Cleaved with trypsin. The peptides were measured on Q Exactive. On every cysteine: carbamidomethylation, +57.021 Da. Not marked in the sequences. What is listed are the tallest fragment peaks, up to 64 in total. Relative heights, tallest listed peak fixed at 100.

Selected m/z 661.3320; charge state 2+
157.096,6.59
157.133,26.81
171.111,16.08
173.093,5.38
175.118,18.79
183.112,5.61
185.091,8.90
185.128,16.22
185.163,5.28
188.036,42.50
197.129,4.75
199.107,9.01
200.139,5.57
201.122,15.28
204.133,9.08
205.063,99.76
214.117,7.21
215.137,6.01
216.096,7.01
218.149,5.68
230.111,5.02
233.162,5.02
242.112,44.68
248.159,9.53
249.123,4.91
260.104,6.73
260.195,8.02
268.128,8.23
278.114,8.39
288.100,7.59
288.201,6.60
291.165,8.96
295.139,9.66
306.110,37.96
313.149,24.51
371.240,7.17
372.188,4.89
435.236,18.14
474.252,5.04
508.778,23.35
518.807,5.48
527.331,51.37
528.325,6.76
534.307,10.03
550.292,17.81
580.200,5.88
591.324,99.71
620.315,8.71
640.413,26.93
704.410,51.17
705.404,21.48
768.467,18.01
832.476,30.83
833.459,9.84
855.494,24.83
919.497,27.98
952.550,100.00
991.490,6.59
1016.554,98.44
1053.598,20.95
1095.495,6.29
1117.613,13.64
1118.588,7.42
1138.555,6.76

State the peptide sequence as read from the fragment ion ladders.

Precursor (2+) at m/z 661.3320: neutral mass 1320.649 Da.

Take water plus a proton (19.018) as the start and read the y series from the C-terminus:
y1 175.118: +156.100 = R
y2 288.201: +113.083 = L/I
y3 435.236: +147.035 = M(+15.99)
y4 534.307: +99.071 = V
y5 591.324: +57.017 = G
y6 704.410: +113.086 = L/I
y8 919.497: +215.087 = a mass that would fit N + T, or Q + S
y9 1016.554: +97.057 = P
Difference between MH+ and the last y ion: 305.10 = a gap, left open

Reading from the N-terminal end, the b series starts at a proton (1.007):
b2 205.063: +204.056 = a mass that would fit G + M(+15.99)
b3 306.110: +101.047 = T

From these steps alone: <gap 204.056>TP<gap 215.087>LGVM[Oxidation]LR. Leu and Ile weigh the same, so both are written L.

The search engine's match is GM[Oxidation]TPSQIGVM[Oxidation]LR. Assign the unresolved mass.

204.056: GM[Oxidation], 204.057 by calculation
215.087: SQ, 215.091 by calculation
Its calculated mass is 1320.653 Da, and the precursor gives 1320.649.

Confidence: firm
Ions assigned: [(157.096, "int. GV"), (171.111, "int. IG"), (175.118, "y1"), (185.091, "int. PS"), (199.107, "int. TP"), (205.063, "b2"), (216.096, "int. SQ"), (242.112, "b3-64"), (278.114, "a3"), (288.100, "b3-18"), (288.201, "y2"), (295.139, "int. PSQ-18"), (306.110, "b3"), (313.149, "int. PSQ"), (371.240, "y3-64"), (435.236, "y3"), (508.778, "y9^2"), (527.331, "y5-64"), (534.307, "y4"), (550.292, "y10-18^2"), (591.324, "y5"), (640.413, "y6-64"), (704.410, "y6"), (768.467, "y7-64"), (855.494, "y8-64"), (919.497, "y8"), (952.550, "y9-64"), (1016.554, "y9"), (1053.598, "y10-64")]